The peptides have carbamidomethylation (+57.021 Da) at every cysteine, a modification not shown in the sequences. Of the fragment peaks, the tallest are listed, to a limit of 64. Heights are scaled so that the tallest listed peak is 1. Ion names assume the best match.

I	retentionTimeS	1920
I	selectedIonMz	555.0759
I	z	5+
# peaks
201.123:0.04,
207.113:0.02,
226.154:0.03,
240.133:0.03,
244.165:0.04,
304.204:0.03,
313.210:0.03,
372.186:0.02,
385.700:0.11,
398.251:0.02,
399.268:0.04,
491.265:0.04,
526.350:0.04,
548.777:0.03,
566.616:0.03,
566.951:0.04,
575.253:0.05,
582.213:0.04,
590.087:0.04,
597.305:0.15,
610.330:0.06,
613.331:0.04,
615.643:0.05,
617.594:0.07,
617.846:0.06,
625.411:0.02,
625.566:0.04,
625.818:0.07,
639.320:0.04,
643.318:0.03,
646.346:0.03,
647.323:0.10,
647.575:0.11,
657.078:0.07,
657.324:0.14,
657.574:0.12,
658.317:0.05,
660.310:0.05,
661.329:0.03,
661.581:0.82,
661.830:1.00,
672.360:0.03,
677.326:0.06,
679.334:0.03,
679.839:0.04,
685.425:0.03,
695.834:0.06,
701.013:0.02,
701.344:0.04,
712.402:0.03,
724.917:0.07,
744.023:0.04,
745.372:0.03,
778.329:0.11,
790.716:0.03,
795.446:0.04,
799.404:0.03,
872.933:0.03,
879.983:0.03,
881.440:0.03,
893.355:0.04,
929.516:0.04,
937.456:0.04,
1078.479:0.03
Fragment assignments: 385.700 is y5++, 677.326 is y17+++, 615.643 is y14+++, 658.317 is y16+++, 566.951 is y13+++ 13C, 701.344 is y18+++ 13C, 639.320 is y15+++, 744.023 is y19+++, 566.616 is y13+++, 799.404 is b9+, 881.440 is y6-H2O+, 701.013 is y18+++
Suggested sequence: GAGSIREAGGAFGKREQAEEERYFR
How sure: 90%
Not ruled out: n/a
Precursor error: -3.8 ppm | Matched intensity: 11% | Bonds covered: 8 of 24 | From protein: ATPase inhibitor, mitochondrial (ATP5IF1, Q9UII2) | Location: 36-60 | Neutral mass: 2770.343 Da | Residues whose order the peaks leave open: G1-R6, G13-E20, E21-R25

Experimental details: The sample was taken from Homo sapiens. Peptides were generated by digestion with trypsin. MS2 fragmentation method: HCD.